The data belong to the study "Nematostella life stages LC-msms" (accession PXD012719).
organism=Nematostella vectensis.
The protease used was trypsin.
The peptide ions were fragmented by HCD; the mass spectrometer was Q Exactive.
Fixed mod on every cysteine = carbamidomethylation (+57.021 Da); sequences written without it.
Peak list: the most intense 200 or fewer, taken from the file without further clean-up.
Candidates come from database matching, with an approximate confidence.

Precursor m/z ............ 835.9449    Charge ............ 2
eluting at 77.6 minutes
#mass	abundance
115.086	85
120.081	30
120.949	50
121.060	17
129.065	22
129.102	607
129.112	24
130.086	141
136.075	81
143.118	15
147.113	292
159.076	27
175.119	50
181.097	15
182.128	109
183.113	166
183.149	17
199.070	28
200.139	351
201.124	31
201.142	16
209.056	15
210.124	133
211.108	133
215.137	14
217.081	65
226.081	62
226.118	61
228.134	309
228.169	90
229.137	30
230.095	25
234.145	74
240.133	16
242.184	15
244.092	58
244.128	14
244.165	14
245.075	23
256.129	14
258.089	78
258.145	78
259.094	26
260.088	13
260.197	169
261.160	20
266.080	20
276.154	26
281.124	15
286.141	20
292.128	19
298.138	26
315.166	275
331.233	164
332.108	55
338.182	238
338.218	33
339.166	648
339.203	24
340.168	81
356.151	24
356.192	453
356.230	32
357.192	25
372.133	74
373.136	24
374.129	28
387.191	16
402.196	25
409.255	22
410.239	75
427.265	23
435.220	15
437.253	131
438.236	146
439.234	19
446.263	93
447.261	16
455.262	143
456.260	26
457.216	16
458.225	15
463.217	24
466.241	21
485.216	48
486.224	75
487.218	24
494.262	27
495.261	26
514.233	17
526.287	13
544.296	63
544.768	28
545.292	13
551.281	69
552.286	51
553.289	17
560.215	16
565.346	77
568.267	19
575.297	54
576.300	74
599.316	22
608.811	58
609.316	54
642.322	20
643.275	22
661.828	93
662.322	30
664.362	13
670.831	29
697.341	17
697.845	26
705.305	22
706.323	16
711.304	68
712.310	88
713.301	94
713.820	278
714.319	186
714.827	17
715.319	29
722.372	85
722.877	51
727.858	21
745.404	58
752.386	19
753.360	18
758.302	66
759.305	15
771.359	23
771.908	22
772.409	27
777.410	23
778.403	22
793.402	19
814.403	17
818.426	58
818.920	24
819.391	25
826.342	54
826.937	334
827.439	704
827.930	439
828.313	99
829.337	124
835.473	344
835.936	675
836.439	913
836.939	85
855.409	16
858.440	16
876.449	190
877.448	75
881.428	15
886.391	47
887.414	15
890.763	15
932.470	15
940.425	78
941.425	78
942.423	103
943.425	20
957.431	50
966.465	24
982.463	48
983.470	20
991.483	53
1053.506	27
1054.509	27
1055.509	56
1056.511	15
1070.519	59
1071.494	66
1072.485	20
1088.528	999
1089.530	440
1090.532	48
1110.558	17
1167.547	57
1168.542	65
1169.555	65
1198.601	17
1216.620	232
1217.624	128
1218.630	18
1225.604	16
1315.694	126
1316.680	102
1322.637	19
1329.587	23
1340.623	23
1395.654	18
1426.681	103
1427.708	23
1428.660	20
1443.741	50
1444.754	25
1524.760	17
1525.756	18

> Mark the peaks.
{"147.113": "y1 +K", "260.197": "y2 +L", "331.233": "y3 +A", "446.263": "y4 +D", "575.297": "y5 +E", "745.404": "y7 +GL", "876.449": "y8 +M", "991.483": "y9 +D", "1088.528": "y10 +P", "544.768": "y10++", "1216.620": "y11 +K", "608.811": "y11++", "1315.694": "y12 +V", "1443.741": "y13 +Q", "722.372": "y13++", "771.908": "y14++ +V", "228.134": "b2 +QV", "356.192": "b3 +Q", "455.262": "b4 +V", "670.831": "b12++", "1524.760": "b14 +AL", "129.102": "y1-H2O", "130.086": "y1-NH3", "242.184": "y2-H2O", "858.440": "y8-H2O", "1070.519": "y10-H2O", "1071.494": "y10-NH3", "1198.601": "y11-H2O", "210.124": "b2-H2O", "211.108": "b2-NH3", "338.182": "b3-H2O", "339.166": "b3-NH3", "437.253": "b4-H2O", "438.236": "b4-NH3", "565.346": "b5-H2O", "778.403": "b7-NH3", "966.465": "b9-NH3", "1322.637": "b12-H2O", "661.828": "b12-H2O++", "697.341": "b13-H2O++", "697.845": "b13-NH3++", "200.139": "a2", "427.265": "a4", "826.937": "prec-H2O++", "827.439": "prec-NH3++", "835.936": "prec++", "217.081": "ED-CO internal", "228.169": "VK internal", "245.075": "ED internal", "356.230": "QVK internal", "514.233": "PDMGL internal", "643.275": "PDMGLE internal", "201.142": "a2 isotope", "229.137": "b2 isotope", "340.168": "b3-NH3 isotope", "357.192": "b3 isotope", "609.316": "y11++ isotope", "722.877": "y13++ isotope", "772.409": "y14++ isotope", "836.439": "prec++ isotope", "836.939": "prec++ 2nd isotope", "877.448": "y8 isotope", "1089.530": "y10 isotope", "1090.532": "y10 2nd isotope", "1217.624": "y11 isotope", "1218.630": "y11 2nd isotope", "1444.754": "y13 isotope", "1525.756": "b14 isotope"}

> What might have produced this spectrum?
QVQVKPDMGLEDALK (99%)

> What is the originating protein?
DJ-1/PfpI domain-containing protein (NEMVEDRAFT_v1g190290, A7SJ12), residues 52 to 66.

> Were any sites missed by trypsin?
Zero missed sites.